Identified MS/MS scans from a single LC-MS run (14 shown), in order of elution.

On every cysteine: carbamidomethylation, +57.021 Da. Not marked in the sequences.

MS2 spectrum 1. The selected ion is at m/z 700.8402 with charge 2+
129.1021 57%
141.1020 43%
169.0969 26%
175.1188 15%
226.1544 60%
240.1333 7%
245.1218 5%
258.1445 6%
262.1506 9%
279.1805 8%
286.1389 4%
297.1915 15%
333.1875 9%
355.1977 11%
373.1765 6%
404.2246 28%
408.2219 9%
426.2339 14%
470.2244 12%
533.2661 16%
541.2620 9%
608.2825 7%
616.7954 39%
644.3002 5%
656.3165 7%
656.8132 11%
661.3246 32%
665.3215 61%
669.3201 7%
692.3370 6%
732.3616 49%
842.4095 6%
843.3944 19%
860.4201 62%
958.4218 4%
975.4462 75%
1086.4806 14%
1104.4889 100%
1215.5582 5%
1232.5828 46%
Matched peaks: {"y1 +R": 175.1188, "y2 +S": 262.1506, "y3 +A": 333.1875, "y4 +A": 404.2246, "y5 +E": 533.2661, "y6 +Q": 661.3246, "y7 +A": 732.3616, "y8 +Q": 860.4201, "y9 +D": 975.4462, "y10 +E": 1104.4889, "y11 +K": 1232.5828, "y11(2+)": 616.7954, "y12(2+) +P": 665.3215, "b2 +AP": 169.0969, "b3 +K": 297.1915, "b4 +E": 426.2339, "b5 +D": 541.2620, "b6 +Q": 669.3201, "y2-17": 245.1218, "y6-17": 644.3002, "y8-18": 842.4095, "y8-17": 843.3944, "y9-17": 958.4218, "y10-18": 1086.4806, "y11-17": 1215.5582, "y11-17(2+)": 608.2825, "y12-18(2+)": 656.3165, "y12-17(2+)": 656.8132, "b3-18": 279.1805, "b4-18": 408.2219, "a2": 141.1020, "int(PK)": 226.1544, "int(KE-18)": 240.1333, "int(KE)": 258.1445, "int(PKE)": 355.1977, "int(PKED)": 470.2244}
Possible peptides:
1. APKEDQAQEAASR (confidence 0.99)
Matched intensity: 92% | Observed mass: 1399.666 Da

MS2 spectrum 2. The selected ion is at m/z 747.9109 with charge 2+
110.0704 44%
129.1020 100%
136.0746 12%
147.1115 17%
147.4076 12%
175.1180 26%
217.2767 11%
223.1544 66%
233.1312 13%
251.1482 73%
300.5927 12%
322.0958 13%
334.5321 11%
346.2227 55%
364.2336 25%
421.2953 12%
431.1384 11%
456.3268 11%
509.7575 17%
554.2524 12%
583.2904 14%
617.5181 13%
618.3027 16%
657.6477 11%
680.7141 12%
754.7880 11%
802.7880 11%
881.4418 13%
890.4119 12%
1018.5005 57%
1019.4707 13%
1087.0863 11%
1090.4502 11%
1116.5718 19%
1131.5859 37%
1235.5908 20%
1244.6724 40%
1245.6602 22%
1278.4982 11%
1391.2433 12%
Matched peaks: {"y1 +K": 147.1115, "y7": 881.4418, "y8 +H": 1018.5005, "y8(2+)": 509.7575, "y9 +I": 1131.5859, "y10 +L": 1244.6724, "b2 +HL": 251.1482, "b3 +L": 364.2336, "y1-18": 129.1020, "b3-18": 346.2227, "a2": 223.1544, "imm(H)": 110.0704}
Possible peptides:
1. HLLIHNSERTFK (confidence 0.90)
Matched intensity: 59% | Observed mass: 1493.807 Da

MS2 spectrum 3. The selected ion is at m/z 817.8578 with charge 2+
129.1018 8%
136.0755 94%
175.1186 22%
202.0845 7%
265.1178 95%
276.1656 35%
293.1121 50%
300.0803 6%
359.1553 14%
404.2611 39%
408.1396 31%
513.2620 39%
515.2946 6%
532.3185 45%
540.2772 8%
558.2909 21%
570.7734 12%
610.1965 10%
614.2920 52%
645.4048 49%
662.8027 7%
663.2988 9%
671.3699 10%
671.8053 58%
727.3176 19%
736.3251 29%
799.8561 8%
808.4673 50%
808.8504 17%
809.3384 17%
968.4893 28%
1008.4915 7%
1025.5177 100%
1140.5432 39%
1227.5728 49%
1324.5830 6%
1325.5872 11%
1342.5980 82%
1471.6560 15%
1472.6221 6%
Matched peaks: {"y1 +R": 175.1186, "y2 +T": 276.1656, "y3 +K": 404.2611, "y4 +Q": 532.3185, "y5 +L": 645.4048, "y6 +Y": 808.4673, "y7 +C": 968.4893, "y8 +G": 1025.5177, "y8(2+)": 513.2620, "y9 +D": 1140.5432, "y9(2+)": 570.7734, "y10 +S": 1227.5728, "y10(2+)": 614.2920, "y11 +D": 1342.5980, "y11(2+)": 671.8053, "y12 +E": 1471.6560, "y12(2+)": 736.3251, "b2 +YE": 293.1121, "b3 +D": 408.1396, "b5 +SD": 610.1965, "y4-17": 515.2946, "y8-17": 1008.4915, "y11-18": 1324.5830, "y11-17": 1325.5872, "y11-18(2+)": 662.8027, "y12-18(2+)": 727.3176, "a2": 265.1178, "parent-18(2+)": 808.8504, "parent-17(2+)": 809.3384, "imm(Y)": 136.0755, "y11-18(2+)+i": 663.2988}
Possible peptides:
1. YEDSDGCYLQKTR (confidence 0.99)
Matched intensity: 93% | Observed mass: 1633.701 Da

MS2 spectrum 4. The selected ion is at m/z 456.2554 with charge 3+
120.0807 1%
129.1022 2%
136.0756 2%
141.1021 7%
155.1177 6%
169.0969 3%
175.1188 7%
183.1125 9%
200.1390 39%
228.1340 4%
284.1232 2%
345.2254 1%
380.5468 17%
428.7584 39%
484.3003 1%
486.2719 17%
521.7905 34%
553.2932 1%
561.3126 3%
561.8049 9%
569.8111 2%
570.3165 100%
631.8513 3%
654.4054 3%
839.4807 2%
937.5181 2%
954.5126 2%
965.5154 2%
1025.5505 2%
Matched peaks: {"y1 +R": 175.1188, "y3 +AV": 345.2254, "y8(2+)": 428.7584, "y9(2+) +D": 486.2719, "y10(2+) +A": 521.7905, "y11(2+) +P": 570.3165, "y11(3+)": 380.5468, "b2 +NL": 228.1340, "y4-17": 484.3003, "y6-17": 654.4054, "y8-17": 839.4807, "y9-17": 954.5126, "y10-17": 1025.5505, "y11-18(2+)": 561.3126, "y11-17(2+)": 561.8049, "a2": 200.1390, "int(PA-28)": 141.1021, "int(PA)": 169.0969, "int(PAD)": 284.1232}
Possible peptides:
1. NLPADGQGLRAVR (confidence 0.99)
Matched intensity: 91% | Observed mass: 1365.744 Da

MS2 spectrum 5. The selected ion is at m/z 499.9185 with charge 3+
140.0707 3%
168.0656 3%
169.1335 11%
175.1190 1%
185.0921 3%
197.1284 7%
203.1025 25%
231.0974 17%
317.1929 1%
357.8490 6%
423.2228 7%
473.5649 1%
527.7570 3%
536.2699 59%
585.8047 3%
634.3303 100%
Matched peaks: {"y1 +R": 175.1190, "y3 +AA": 317.1929, "y9(2+)": 536.2699, "y10(2+) +V": 585.8047, "y11(2+) +P": 634.3303, "y11(3+)": 423.2228, "b2 +TE": 231.0974, "y9-17(2+)": 527.7570, "a2": 203.1025, "int(PV-28)": 169.1335, "int(PV)": 197.1284}
Possible peptides:
1. TEPVPGERWEAAR (confidence 0.90)
Matched intensity: 94% | Observed mass: 1496.734 Da

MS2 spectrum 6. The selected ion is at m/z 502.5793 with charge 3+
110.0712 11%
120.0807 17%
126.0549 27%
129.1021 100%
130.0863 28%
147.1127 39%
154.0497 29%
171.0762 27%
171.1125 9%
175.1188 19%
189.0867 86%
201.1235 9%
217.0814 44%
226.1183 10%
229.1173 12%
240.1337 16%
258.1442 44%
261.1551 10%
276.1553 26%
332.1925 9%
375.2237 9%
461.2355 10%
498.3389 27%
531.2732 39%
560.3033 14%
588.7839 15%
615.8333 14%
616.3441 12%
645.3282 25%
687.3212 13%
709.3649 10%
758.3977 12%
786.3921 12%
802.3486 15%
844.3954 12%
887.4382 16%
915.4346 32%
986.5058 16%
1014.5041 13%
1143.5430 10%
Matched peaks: {"y1 +K": 147.1127, "y2 +E": 276.1553, "y3 +V": 375.2237, "y9(2+)": 531.2732, "y10(2+) +D": 588.7839, "y11(2+) +L": 645.3282, "b2 +SE": 217.0814, "y1-18": 129.1021, "y1-17": 130.0863, "y2-18": 258.1442, "a2": 189.0867, "int(AV)": 171.1125, "int(LD-28)": 201.1235, "int(LD)": 229.1173}
Possible peptides:
1. SELDERAMQAVEK (confidence 0.99)
Matched intensity: 54% | Observed mass: 1504.716 Da

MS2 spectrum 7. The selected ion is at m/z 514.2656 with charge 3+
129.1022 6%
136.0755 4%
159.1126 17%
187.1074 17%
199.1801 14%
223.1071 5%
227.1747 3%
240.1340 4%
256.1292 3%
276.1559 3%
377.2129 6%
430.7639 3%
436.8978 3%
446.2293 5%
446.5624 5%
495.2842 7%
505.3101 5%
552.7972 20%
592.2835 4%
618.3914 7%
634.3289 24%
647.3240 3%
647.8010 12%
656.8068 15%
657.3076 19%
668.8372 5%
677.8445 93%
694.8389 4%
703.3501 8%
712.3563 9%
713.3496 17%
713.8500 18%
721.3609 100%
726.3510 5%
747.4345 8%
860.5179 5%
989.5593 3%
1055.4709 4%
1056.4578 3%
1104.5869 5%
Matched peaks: {"y3 +TTR": 377.2129, "y4 +K": 505.3101, "y5 +L": 618.3914, "y6 +E": 747.4345, "y7 +L": 860.5179, "y7(2+)": 430.7639, "y8 +E": 989.5593, "y8(2+)": 495.2842, "y9 +D": 1104.5869, "y9(2+)": 552.7972, "y10(2+) +Y": 634.3289, "y11(2+) +S": 677.8445, "y12(2+) +S": 721.3609, "b2 +VS": 187.1074, "y11-18(2+)": 668.8372, "y12-18(2+)": 712.3563, "b3-18": 256.1292, "a2": 159.1126, "imm(Y)": 136.0755}
Possible peptides:
1. VSSYDELELKTTR (confidence 0.99)
Matched intensity: 68% | Observed mass: 1539.775 Da

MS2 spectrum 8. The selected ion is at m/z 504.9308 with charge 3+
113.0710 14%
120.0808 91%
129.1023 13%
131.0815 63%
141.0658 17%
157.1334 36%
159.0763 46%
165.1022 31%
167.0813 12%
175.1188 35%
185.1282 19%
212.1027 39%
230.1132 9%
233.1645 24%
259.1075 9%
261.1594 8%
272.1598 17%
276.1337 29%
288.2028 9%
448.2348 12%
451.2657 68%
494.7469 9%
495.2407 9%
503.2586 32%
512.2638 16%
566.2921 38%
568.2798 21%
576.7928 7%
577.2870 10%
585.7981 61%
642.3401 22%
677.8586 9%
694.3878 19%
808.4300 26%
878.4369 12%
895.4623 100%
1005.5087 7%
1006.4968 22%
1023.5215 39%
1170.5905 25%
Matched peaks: {"y1 +R": 175.1188, "y2 +L": 288.2028, "y3 +Y": 451.2657, "y4 +D": 566.2921, "y5 +K": 694.3878, "y6 +N": 808.4300, "y7 +S": 895.4623, "y7(2+)": 448.2348, "y8 +Q": 1023.5215, "y8(2+)": 512.2638, "y9 +F": 1170.5905, "y9(2+)": 585.7981, "y10(2+) +L": 642.3401, "y11(2+) +A": 677.8586, "b2 +AS": 159.0763, "b3 +A": 230.1132, "y7-17": 878.4369, "y8-18": 1005.5087, "y8-17": 1006.4968, "y8-18(2+)": 503.2586, "y9-18(2+)": 576.7928, "y9-17(2+)": 577.2870, "b2-18": 141.0658, "b3-18": 212.1027, "a2": 131.0815, "int(AL-28)": 157.1334, "int(AL)": 185.1282, "int(LF-28)": 233.1645, "int(LF)": 261.1594, "int(SAL)": 272.1598, "int(FQ)": 276.1337, "imm(F)": 120.0808}
Possible peptides:
1. ASALFQSNKDYLR (confidence 0.99)
Matched intensity: 89% | Observed mass: 1511.771 Da

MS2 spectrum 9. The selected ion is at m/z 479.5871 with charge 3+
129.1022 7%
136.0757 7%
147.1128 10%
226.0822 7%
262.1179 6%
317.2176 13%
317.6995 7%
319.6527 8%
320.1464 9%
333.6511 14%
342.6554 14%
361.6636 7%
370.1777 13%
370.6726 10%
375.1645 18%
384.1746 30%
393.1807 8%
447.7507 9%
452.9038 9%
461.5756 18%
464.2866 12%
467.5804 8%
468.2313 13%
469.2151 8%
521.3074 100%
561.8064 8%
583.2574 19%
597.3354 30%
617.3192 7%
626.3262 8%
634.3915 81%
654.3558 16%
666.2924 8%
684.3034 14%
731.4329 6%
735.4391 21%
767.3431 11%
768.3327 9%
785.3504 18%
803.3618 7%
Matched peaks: {"y1 +K": 147.1128, "y3 +GL": 317.2176, "y4 +F": 464.2866, "y5 +G": 521.3074, "y6 +L": 634.3915, "y6(2+)": 317.6995, "y7 +T": 735.4391, "y11(2+)": 597.3354, "y12(2+) +N": 654.3558, "b7": 803.3618, "y1-18": 129.1022, "b2-18": 226.0822, "b4-18": 469.2151, "b5-18": 583.2574, "b6-18": 684.3034, "b6-18(2+)": 342.6554, "b7-18": 785.3504, "b7-18(2+)": 393.1807, "int(GFG)": 262.1179}
Possible peptides:
1. ENSRNTTLGFGLK (confidence 0.99)
Matched intensity: 63% | Observed mass: 1435.739 Da

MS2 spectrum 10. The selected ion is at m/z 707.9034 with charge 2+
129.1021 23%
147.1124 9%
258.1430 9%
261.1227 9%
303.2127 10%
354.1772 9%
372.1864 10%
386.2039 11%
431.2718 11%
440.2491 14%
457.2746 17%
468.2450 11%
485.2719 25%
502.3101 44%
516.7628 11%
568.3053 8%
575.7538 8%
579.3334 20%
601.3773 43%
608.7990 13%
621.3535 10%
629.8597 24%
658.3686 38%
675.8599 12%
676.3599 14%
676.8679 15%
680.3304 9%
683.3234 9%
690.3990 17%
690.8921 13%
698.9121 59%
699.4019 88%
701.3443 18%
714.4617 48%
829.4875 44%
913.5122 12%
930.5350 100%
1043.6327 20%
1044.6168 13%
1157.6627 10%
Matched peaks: {"y1 +K": 147.1124, "y2 +R": 303.2127, "y3 +Q": 431.2718, "y4 +A": 502.3101, "y5 +V": 601.3773, "y6 +I": 714.4617, "y7 +D": 829.4875, "y8 +T": 930.5350, "y10 +NL": 1157.6627, "y10(2+)": 579.3334, "y11(2+) +T": 629.8597, "y12(2+) +G": 658.3686, "b3 +VGT": 258.1430, "b4 +N": 372.1864, "b5 +L": 485.2719, "b7 +TD": 701.3443, "b4-18": 354.1772, "b5-17": 468.2450, "b6-18": 568.3053, "a2": 129.1021, "a5": 457.2746, "int(GTNL)": 386.2039}
Possible peptides:
1. VGTNLTDIVAQRK (confidence 0.99)
Matched intensity: 61% | Observed mass: 1413.792 Da

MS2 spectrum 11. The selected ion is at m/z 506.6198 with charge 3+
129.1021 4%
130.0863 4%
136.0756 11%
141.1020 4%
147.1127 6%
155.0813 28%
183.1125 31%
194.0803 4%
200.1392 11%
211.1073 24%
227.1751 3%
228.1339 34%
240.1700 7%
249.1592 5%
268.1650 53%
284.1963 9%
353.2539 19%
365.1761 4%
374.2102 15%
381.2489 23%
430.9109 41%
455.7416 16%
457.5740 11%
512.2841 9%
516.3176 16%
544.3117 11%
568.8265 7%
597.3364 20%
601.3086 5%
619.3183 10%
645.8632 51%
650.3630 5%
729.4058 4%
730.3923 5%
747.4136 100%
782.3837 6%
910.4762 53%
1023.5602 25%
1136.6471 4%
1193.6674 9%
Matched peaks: {"y1 +K": 147.1127, "y5": 650.3630, "y6 +P": 747.4136, "y6(2+)": 374.2102, "y7 +Y": 910.4762, "y7(2+)": 455.7416, "y8 +L": 1023.5602, "y8(2+)": 512.2841, "y9 +L": 1136.6471, "y9(2+)": 568.8265, "y10 +G": 1193.6674, "y10(2+)": 597.3364, "y11(2+) +P": 645.8632, "y11(3+)": 430.9109, "b2 +LN": 228.1339, "y1-18": 129.1021, "y1-17": 130.0863, "y6-18": 729.4058, "y6-17": 730.3923, "b2-17": 211.1073, "a2": 200.1392, "int(PG)": 155.0813, "int(LL)": 227.1751, "int(PGL)": 268.1650, "int(GLL)": 284.1963, "int(PGLL)": 381.2489, "int(PGLLY)": 544.3117, "int(PARFE)": 601.3086, "imm(Y)": 136.0756}
Possible peptides:
1. LNPGLLYPARFEK (confidence 0.99)
Matched intensity: 83% | Observed mass: 1516.838 Da

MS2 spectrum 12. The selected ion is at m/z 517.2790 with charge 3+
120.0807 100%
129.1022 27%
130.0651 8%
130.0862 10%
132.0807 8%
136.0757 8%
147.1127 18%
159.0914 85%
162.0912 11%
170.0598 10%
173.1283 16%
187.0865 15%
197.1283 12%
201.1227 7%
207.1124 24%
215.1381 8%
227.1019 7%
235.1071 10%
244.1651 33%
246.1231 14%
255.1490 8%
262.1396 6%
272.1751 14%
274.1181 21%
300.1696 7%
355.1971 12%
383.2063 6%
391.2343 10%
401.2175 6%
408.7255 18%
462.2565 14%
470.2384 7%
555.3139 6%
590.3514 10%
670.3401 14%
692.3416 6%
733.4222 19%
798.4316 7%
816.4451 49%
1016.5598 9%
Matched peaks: {"y1 +K": 147.1127, "y2 +D": 262.1396, "y4 +SL": 462.2565, "y5 +K": 590.3514, "y7 +PE": 816.4451, "y7(2+)": 408.7255, "y9 +TV": 1016.5598, "b2 +FS": 235.1071, "y1-18": 129.1022, "y1-17": 130.0862, "y7-18": 798.4316, "a2": 207.1124, "int(TV-28)": 173.1283, "int(VP)": 197.1283, "int(TV)": 201.1227, "int(LT)": 215.1381, "int(PE)": 227.1019, "int(SW-28)": 246.1231, "int(WL-28)": 272.1751, "int(SW)": 274.1181, "int(WL)": 300.1696, "int(PEK)": 355.1971, "int(WLT-18)": 383.2063, "int(WLT)": 401.2175, "int(PEKSL)": 555.3139, "int(PEKSLD)": 670.3401, "imm(F)": 120.0807, "imm(W)": 159.0914}
Possible peptides:
1. FSWLTVPEKSLDK (confidence 0.99)
Matched intensity: 79% | Observed mass: 1548.815 Da

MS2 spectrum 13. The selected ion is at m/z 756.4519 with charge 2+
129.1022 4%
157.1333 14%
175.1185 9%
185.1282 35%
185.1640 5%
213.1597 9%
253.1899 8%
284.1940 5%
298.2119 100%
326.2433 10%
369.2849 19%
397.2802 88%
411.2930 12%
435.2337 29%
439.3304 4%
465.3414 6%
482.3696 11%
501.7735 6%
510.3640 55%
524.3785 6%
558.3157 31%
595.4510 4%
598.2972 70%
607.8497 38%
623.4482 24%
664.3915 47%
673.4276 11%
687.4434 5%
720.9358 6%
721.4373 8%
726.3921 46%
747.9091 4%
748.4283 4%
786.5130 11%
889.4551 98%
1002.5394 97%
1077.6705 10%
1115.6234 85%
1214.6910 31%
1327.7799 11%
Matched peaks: {"y1 +R": 175.1185, "y3 +PY": 435.2337, "y4 +Y": 598.2972, "y5 +K": 726.3921, "y6 +Y": 889.4551, "y7 +L": 1002.5394, "y7(2+)": 501.7735, "y8 +I": 1115.6234, "y8(2+)": 558.3157, "y9 +V": 1214.6910, "y9(2+)": 607.8497, "y10 +L": 1327.7799, "y10(2+)": 664.3915, "y11(2+) +L": 720.9358, "b2 +AL": 185.1282, "b3 +L": 298.2119, "b4 +V": 397.2802, "b5 +I": 510.3640, "b6 +L": 623.4482, "b7 +Y": 786.5130, "b9 +KY": 1077.6705, "a2": 157.1333, "a4": 369.2849, "a5": 482.3696, "a6": 595.4510, "int(LV-28)": 185.1640, "int(LV)": 213.1597, "int(LLV)": 326.2433, "int(LLVI)": 439.3304, "y11(2+)+i": 721.4373}
Possible peptides:
1. ALLVILYKYPYR (confidence 0.99)
Matched intensity: 94% | Observed mass: 1510.889 Da

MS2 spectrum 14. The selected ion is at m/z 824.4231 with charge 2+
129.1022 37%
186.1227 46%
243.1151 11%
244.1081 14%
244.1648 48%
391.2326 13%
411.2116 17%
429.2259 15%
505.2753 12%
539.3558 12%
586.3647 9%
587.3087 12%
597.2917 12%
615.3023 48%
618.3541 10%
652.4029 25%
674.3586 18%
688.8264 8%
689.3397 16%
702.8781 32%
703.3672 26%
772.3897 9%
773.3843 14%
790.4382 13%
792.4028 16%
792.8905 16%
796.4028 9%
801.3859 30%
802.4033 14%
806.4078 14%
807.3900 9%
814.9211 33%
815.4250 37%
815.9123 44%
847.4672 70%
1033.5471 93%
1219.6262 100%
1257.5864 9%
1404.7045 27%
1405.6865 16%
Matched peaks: {"y2 +PK": 244.1648, "y3 +F": 391.2326, "y4 +N": 505.2753, "y5 +L": 618.3541, "y7 +TA": 790.4382, "y8 +G": 847.4672, "y9 +W": 1033.5471, "y10 +W": 1219.6262, "y11(2+) +K": 674.3586, "y12(2+) +G": 702.8781, "b2 +GW": 244.1081, "b4 +GK": 429.2259, "b5 +W": 615.3023, "b6 +W": 801.3859, "b12": 1404.7045, "y1-18": 129.1022, "b4-18": 411.2116, "b5-18": 597.2917, "a5": 587.3087, "a6": 773.3843, "parent-18(2+)": 815.4250, "parent-17(2+)": 815.9123, "int(GK)": 186.1227}
Possible peptides:
1. GWGKWWGTALNFPK (confidence 0.99)
Matched intensity: 75% | Observed mass: 1646.832 Da

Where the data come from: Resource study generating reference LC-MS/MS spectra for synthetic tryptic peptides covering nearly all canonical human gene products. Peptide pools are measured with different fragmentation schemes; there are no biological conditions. Recorded for this sample: run type: standard. Fragmentation was done with HCD. These are synthetic peptides, not a digest.